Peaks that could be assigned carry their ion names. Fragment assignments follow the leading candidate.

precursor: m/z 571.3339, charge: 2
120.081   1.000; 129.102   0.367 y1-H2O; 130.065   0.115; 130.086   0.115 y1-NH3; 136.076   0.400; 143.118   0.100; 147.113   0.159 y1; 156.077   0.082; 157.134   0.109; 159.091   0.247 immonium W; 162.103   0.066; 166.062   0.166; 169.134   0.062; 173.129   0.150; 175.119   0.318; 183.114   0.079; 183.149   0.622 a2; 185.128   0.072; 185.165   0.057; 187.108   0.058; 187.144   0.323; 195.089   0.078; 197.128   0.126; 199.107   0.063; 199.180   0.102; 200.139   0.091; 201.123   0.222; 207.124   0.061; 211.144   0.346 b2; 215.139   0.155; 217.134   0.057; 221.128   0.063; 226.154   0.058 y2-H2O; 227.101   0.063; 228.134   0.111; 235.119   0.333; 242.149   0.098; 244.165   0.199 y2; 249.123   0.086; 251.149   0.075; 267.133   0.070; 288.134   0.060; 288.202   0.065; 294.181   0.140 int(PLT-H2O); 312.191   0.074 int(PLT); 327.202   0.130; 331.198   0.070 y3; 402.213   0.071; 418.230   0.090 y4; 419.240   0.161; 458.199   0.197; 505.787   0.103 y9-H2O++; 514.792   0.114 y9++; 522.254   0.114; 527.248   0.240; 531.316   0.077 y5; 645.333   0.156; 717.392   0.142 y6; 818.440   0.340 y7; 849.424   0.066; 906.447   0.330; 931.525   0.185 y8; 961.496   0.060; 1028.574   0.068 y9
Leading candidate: LPLTWLSSPK [very strong, 99%]
Elemental formula: C55H88N12O14
Mass error: -0.9 ppm
Share of listed intensity explained: 35%
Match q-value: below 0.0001
Measured neutral mass: 1140.653 Da
Cleavage: one end was not made by the enzyme

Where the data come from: Sampled organism(s): Mus musculus. Proteolysis: trypsin. MS2 spectra: HCD, acquired on Q Exactive HF.